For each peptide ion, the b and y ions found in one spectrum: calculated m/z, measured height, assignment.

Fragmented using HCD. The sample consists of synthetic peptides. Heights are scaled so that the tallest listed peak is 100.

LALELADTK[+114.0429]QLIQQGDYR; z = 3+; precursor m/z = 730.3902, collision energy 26
175.119(9) <y1>
185.128(57) <b2>
298.213(24) <b3>
338.182(50) <y2>
383.678(7) <y6++>
427.255(47) <b4>
510.231(39) <y4>
540.339(16) <b5>
599.327(9) <b10++>
611.376(9) <b6>
638.289(47) <y5>
681.860(8) <y10++>
726.403(7) <b7>
732.384(23) <y11++>
766.348(100) <y6>
789.897(22) <y12++>
825.416(56) <y13++>
879.432(50) <y7>
881.958(81) <y14++>
946.479(48) <y15++>
992.516(29) <y8>
1003.021(43) <y16++>
1038.540(18) <y17++>
1069.589(7) <b9>
1120.575(21) <y9>
1197.647(9) <b10>
1310.731(8) <b11>

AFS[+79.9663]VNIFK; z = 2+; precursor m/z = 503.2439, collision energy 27
147.113(21) <y1>
219.113(42) <b2>
294.181(37) <y2>
386.111(10) <b3>
407.265(10) <y3>
467.725(40) <y7++>
521.308(35) <y4>
599.223(4) <b5>
620.377(25) <y5>
712.307(3) <b6>
787.375(100) <y6>
934.443(3) <y7>

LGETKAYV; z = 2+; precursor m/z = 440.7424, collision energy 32
118.086(46) <y1>
171.113(70) <b2>
281.150(21) <y2>
300.155(11) <b3>
352.187(4) <y3>
401.203(9) <b4>
480.282(41) <y4>
529.298(4) <b5>
581.329(50) <y5>
600.335(26) <b6>
710.372(19) <y6>
763.398(13) <b7>
767.393(100) <y7>

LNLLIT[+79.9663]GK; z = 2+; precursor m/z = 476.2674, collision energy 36
147.113(6) <y1>
204.134(18) <y2>
228.134(100) <b2>
341.218(25) <b3>
385.148(5) <y3>
454.302(2) <b4>
498.232(5) <y4>
611.316(11) <y5>
838.443(3) <y7>

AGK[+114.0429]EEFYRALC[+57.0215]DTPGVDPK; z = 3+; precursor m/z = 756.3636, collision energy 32
129.066(2) <b2>
147.113(12) <y1>
244.166(100) <y2>
359.193(4) <y3>
371.204(18) <b3>
470.214(6) <b7++>
500.246(4) <b4>
548.265(1) <b8++>
583.783(1) <b9++>
612.335(11) <y6>
629.289(1) <b5>
664.835(2) <y12++>
713.383(6) <y7>
746.367(3) <y13++>
777.854(2) <b12++>
819.901(7) <y14++>
828.410(3) <y8>
884.422(10) <y15++>
948.943(16) <y16++>
988.440(4) <y9>
1101.525(1) <y10>
1279.643(2) <b10>
1554.701(4) <b12>
1655.748(3) <b13>

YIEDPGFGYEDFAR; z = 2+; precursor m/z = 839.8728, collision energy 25
175.119(3) <y1>
246.156(3) <y2>
277.155(64) <b2>
393.224(7) <y3>
406.197(15) <b3>
508.251(5) <y4>
521.224(42) <b4>
579.764(72) <y10++>
618.277(2) <b5>
637.278(17) <y11++>
675.298(3) <b6>
701.799(6) <y12++>
758.341(3) <y13++>
800.357(6) <y6>
822.367(10) <b7>
857.379(34) <y7>
879.388(2) <b8>
1004.447(8) <y8>
1042.452(1) <b9>
1061.469(12) <y9>
1158.521(100) <y10>
1273.548(22) <y11>
1402.591(31) <y12>

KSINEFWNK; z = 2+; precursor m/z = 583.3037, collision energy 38
147.113(44) <y1>
216.134(18) <b2>
261.156(100) <y2>
329.218(12) <b3>
443.261(6) <b4>
447.235(71) <y3>
572.304(21) <b5>
594.303(38) <y4>
719.372(26) <b6>
723.346(15) <y5>
837.389(26) <y6>
905.452(6) <b7>
950.473(15) <y7>
1019.495(6) <b8>
1037.505(26) <y8>

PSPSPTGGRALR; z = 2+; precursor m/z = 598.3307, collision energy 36
175.119(27) <y1>
185.092(28) <b2>
359.240(3) <y3>
369.177(4) <b4>
414.246(25) <y8++>
457.762(8) <y9++>
506.288(100) <y10++>
549.804(48) <y11++>
827.485(16) <y8>
908.458(1) <b10>
914.517(8) <y9>
1011.569(13) <y10>
1021.543(6) <b11>
1098.601(4) <y11>

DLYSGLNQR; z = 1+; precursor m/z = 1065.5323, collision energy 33
175.119(30) <y1>
229.118(8) <b2>
303.178(9) <y2>
392.182(9) <b3>
417.220(5) <y3>
479.214(4) <b4>
530.305(4) <y4>
536.235(11) <b5>
587.326(8) <y5>
649.319(7) <b6>
674.358(5) <y6>
763.362(3) <b7>
837.421(6) <y7>
891.421(4) <b8>
950.505(100) <y8>

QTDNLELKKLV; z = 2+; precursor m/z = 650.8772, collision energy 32
118.086(9) <y1>
230.114(32) <b2>
231.170(71) <y2>
345.140(16) <b3>
359.265(100) <y3>
421.789(5) <y7++>
459.183(10) <b4>
478.811(14) <y8++>
487.360(60) <y4>
536.324(13) <y9++>
572.267(8) <b5>
586.848(22) <y10++>
592.338(36) <b10++>
600.444(38) <y5>
701.310(13) <b6>
729.487(51) <y6>
814.394(13) <b7>
842.571(16) <y7>
956.614(22) <y8>
1070.584(10) <b9>
1071.641(38) <y9>
1172.688(13) <y10>

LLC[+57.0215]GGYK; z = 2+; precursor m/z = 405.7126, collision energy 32
147.113(16) <y1>
227.175(9) <b2>
292.628(2) <y5++>
310.176(16) <y2>
349.171(1) <y6++>
367.198(13) <y3>
424.219(34) <y4>
584.250(100) <y5>
697.334(45) <y6>

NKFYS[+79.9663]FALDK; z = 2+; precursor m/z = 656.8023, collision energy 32
147.113(73) <y1>
243.145(73) <b2>
262.140(100) <y2>
375.224(47) <y3>
390.214(73) <b3>
446.261(32) <y4>
553.277(16) <b4>
593.329(44) <y5>
760.328(18) <y6>
923.391(12) <y7>
1051.465(8) <b8>
1070.459(44) <y8>

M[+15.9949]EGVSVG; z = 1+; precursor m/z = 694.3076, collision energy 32
175.108(3) <y2>
262.140(5) <y3>
277.085(100) <b2>
334.107(85) <b3>
433.175(34) <b4>
520.207(17) <b5>

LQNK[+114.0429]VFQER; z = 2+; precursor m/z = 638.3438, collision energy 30
175.119(19) <y1>
242.150(36) <b2>
304.162(16) <y2>
356.193(7) <b3>
432.220(23) <y3>
460.751(4) <y6++>
517.773(17) <y7++>
579.289(73) <y4>
598.331(12) <b4>
678.357(64) <y5>
697.399(10) <b5>
844.468(4) <b6>
920.495(32) <y6>
1034.538(100) <y7>